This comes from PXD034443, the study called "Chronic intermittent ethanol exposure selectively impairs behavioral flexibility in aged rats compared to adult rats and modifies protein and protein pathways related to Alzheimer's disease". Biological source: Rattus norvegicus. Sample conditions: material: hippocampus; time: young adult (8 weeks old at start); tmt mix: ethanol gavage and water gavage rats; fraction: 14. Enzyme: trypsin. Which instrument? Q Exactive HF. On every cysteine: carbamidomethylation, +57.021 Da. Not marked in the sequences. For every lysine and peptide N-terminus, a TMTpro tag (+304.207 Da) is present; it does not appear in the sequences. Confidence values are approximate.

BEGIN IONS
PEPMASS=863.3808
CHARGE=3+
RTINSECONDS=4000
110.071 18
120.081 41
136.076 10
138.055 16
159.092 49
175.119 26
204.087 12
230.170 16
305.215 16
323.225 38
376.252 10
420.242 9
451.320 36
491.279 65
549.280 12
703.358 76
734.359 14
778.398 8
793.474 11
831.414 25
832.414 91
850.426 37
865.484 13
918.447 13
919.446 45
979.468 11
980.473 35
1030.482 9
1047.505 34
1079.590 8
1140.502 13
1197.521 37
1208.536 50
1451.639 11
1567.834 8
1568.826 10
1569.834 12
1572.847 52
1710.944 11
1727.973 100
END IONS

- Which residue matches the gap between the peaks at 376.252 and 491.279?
  A difference of 115.027 is observed; it matches aspartate (D), residue mass 115.027.

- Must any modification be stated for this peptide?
  No reportable modification.

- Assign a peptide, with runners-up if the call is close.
  - ADPDFECGWCQSPGQCTLR | 99%

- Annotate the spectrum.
  175.119 = y1 +R | 549.280 = y4 +CTL | 734.359 = y6 +GQ | 831.414 = y7 +P | 918.447 = y8 +S | 376.252 = b1 +A | 491.279 = b2 +D | 703.358 = b4 +PD | 850.426 = b5 +F | 979.468 = b6 +E | 832.414 = b5-18 | 120.081 = imm. F | 159.092 = imm. W | 305.215 = intact tag